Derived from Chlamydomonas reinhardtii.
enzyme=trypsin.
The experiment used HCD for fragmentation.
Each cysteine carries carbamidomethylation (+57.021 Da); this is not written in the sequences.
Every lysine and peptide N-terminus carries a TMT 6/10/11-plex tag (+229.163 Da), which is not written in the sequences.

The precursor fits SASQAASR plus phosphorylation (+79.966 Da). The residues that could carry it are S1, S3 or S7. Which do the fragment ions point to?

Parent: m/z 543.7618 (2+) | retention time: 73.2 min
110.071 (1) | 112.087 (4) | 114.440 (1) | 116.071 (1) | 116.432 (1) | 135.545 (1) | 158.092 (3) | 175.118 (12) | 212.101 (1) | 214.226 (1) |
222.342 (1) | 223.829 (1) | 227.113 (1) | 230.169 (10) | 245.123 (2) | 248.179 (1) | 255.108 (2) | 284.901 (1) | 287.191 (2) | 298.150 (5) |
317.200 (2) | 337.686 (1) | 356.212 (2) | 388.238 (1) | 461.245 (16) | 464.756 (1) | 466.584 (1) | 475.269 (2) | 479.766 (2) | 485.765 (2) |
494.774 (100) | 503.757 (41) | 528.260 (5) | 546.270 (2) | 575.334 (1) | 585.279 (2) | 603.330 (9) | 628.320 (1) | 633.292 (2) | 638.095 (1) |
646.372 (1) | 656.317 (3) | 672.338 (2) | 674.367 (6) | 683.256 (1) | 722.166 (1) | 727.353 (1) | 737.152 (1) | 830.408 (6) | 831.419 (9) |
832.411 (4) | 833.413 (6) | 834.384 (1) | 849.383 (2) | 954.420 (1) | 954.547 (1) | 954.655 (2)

The modification is placed on S7, which gives SASQAAS[Phospho]R. b(3) at 475.269, b(4) at 603.330 and b(5) at 674.367 will fit S7 but will not fit S3. The observation of b(1) at 317.200, b(4) at 603.330 and b(5) at 674.367 is consistent with S7 and inconsistent with S1.

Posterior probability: 98%
Fragment annotation: y(1) = 175.118, b(1) = 317.200, b(2) = 388.238, b(3) = 475.269, b(4) = 603.330, b(5) = 674.367, y(1)-NH3 = 158.092, y(7)-H3PO4 = 672.338, a(4) = 575.334, a(5) = 646.372, precursor-H3PO4(2+) = 494.774, immonium R-NH3 = 112.087, tag ion = 230.169